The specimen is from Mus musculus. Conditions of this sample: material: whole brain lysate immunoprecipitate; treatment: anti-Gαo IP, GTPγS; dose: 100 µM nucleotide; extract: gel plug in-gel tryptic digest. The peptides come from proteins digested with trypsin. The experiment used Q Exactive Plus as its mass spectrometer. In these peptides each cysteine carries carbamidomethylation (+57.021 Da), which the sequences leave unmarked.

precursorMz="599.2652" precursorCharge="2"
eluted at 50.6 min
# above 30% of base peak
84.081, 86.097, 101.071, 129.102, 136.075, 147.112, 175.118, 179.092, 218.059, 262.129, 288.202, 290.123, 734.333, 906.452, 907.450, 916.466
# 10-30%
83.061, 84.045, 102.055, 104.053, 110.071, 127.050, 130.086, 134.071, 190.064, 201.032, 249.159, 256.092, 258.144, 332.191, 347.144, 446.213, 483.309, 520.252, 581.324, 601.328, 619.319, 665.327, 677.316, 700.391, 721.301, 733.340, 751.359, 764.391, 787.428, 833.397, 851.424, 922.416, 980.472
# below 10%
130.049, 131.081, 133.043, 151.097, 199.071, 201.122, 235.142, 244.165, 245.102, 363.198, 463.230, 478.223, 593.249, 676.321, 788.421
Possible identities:
#1 GCESVEM[Oxidation]TLR (99%)
Elemental formula: C46H80N14O19S2
Bond coverage: 6 of 9
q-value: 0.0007
Protein: Signal-induced proliferation-associated 1-like protein 1 (Sipa1l1, Q8C0T5)
Location: 948-957
Organism: Mus musculus
Neutral mass: 1196.516 Da
Order taken from the database: G1-C2, E6-T8
Identified fragments:
175.118  y1
288.202  y2
665.327  y5
764.391  y6
851.424  y7
980.472  y8
218.059  b2
601.328  y5-CH4SO
700.391  y6-CH4SO
787.428  y7-CH4SO
916.466  y8-CH4SO
190.064  a2
84.045  imm E-H2O
86.097  imm L/I
102.055  imm E
104.053  imm M
133.043  imm C(cam)